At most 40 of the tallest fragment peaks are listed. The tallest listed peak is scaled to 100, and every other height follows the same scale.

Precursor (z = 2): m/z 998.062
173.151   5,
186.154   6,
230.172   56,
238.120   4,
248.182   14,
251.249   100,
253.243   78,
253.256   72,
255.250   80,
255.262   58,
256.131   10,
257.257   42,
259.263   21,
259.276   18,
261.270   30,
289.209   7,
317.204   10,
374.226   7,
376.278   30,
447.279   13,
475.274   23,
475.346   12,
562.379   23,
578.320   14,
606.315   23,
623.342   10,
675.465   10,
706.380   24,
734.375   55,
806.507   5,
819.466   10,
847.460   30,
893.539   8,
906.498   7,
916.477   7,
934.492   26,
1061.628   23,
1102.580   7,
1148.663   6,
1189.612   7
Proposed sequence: [TMT6plex]-SGTMQLSPASMLSVK[TMT6plex]
Confidence in the match: 99%
PTMs: a TMT 6/10/11-plex tag on the N-terminus and a TMT 6/10/11-plex tag on K15; Calculated mass: 1994.0946 Da; Matched intensity: 46%; From protein: Obscurin-RhoGEF (MGAL_10B050380, A0A8B6D3Z8); Residues: 2132-2146; Taxon: Mytilus galloprovincialis; Observed mass: 1994.109 Da; Residues the ladder does not order: P8-A9
Annotated peaks: tag ion at 230.172, int(SPA-H2O) at 238.120, int(SPA) at 256.131, a1+ at 289.209, b1+ at 317.204, b2+ at 374.226, y1+ at 376.278, a3+ at 447.279, b3+ at 475.274, y2+ at 475.346, y3+ at 562.379, a4+ at 578.320, b4+ at 606.315, y4+ at 675.465, a5+ at 706.380, b5+ at 734.375, y5+ at 806.507, a6+ at 819.466, b6+ at 847.460, y6+ at 893.539, a7+ at 906.498, b7-H2O+ at 916.477, b7+ at 934.492, y8+ at 1061.628, b9+ at 1102.580, y9+ at 1148.663, b10+ at 1189.612

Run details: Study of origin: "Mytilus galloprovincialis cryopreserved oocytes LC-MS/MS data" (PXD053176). Species of origin: Mytilus galloprovincialis. The sample: material: oocytes; multiplexed conditions: seawater control, DMSO 1.5 M, ethylene glycol 1.5 M, each cryoprotectant with flash freezing or monitored slow freezing; fraction: 8. Protein digestion was performed with trypsin. MS used: LTQ Orbitrap Elite.